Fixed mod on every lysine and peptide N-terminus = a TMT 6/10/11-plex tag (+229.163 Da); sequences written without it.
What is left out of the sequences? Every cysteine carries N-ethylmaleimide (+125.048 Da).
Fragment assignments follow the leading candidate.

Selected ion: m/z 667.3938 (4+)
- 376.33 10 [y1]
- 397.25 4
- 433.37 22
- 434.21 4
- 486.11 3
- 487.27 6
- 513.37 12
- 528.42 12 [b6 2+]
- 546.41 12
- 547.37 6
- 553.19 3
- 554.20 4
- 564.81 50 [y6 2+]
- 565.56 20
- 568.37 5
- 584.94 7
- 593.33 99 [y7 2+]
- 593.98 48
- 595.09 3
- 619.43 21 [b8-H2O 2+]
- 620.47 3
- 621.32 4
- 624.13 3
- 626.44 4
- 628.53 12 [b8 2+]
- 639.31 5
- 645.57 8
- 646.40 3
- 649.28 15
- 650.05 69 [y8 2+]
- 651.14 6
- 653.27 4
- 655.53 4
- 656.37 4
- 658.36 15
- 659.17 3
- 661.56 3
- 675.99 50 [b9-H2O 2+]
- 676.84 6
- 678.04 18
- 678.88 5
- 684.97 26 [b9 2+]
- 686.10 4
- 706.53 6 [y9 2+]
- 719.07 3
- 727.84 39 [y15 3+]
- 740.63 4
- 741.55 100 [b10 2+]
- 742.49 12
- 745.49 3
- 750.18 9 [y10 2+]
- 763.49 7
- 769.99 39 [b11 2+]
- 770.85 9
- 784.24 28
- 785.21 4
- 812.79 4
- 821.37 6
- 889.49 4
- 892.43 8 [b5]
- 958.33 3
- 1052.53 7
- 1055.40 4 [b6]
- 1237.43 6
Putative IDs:
1. QQQDYYLSILGPANIKK (99%)
Chemical formula: C114[13C]12H203N26[15N]3O33; Theoretical neutral mass: 2665.5412 Da; Precursor mass error: +1.8 ppm; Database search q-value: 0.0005; Taxon: Mus musculus; Stretches of unproven order: Q1-Q2, Q3-Y5, P12-K16

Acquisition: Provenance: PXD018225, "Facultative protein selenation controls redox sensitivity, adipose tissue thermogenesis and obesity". Source organism: Mus musculus. Proteins were proteolysed with trypsin. Instrument and fragmentation method: LTQ Orbitrap Velos, CID. MS2 resolution: low (0.5 m/z tolerance).